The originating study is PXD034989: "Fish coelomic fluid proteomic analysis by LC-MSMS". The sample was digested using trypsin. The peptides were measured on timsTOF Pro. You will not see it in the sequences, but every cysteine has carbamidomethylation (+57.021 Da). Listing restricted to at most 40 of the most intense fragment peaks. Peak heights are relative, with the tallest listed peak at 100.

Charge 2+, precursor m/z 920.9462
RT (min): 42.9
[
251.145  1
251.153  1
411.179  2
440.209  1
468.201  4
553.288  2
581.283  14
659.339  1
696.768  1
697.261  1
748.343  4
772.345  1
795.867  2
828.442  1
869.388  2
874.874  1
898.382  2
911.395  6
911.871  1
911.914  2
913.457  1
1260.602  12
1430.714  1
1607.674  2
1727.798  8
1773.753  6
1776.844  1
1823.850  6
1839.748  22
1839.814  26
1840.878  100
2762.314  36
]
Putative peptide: IHCGIPNTTVLEESDR, 90%
PTMs: only the fixed ones
Formula: C76H125N23O28S
Mass error: -0.4 ppm
Explained intensity: 56%
Bond coverage: 6 of 15
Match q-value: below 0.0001
Precursor neutral mass: 1839.878 Da
Stretches of unproven order: P6-V10, L11-R16
Peaks accounted for: b2 251.153 | b3 411.179 | a4 440.209 | b4 468.201 | a5 553.288 | b5 581.283 | b12-H2O(2+) 659.339 | y6 748.343 | y14(2+) 795.867 | y11 1260.602 | y13 1430.714 | y15 1727.798 | parent 1840.878